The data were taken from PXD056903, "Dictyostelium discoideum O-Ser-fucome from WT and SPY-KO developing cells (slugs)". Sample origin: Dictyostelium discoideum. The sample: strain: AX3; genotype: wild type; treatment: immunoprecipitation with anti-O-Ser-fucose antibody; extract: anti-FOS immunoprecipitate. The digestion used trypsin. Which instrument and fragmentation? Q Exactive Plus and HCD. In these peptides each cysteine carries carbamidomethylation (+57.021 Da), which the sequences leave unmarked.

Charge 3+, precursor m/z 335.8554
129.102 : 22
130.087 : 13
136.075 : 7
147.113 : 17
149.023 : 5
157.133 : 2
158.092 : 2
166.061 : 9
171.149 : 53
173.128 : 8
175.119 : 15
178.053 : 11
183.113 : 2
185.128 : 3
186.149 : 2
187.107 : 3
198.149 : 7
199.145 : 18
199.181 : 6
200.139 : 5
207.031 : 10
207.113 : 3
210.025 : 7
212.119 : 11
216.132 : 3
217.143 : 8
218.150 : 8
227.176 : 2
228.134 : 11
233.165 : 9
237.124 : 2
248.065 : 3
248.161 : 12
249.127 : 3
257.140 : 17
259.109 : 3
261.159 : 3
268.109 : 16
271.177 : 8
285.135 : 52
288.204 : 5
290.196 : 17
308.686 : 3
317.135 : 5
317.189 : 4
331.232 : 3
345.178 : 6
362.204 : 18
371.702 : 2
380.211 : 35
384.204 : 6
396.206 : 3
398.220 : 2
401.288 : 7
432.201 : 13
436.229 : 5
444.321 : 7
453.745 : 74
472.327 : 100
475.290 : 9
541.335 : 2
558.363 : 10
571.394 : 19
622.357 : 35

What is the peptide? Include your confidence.
VFHFINTK (very strong, 99%)

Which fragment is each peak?
y1-H2O at 129.102; y1-NH3 at 130.087; y1 at 147.113; y2 at 248.161; y3-NH3 at 345.178; y3 at 362.204; y6-NH3^2 at 371.702; y6^2 at 380.211; b3 at 384.204; int(HFI) at 398.220; int(FHF) at 432.201; y7^2 at 453.745; y4 at 475.290; y5 at 622.357

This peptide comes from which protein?
Large ribosomal subunit protein eL24 (rpl24, Q54VN6), residues 28 to 35.

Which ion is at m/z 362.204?
mz=362.204; ion=y3; description=the last 3 residues (NTK), charge 1+

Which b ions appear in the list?
b3.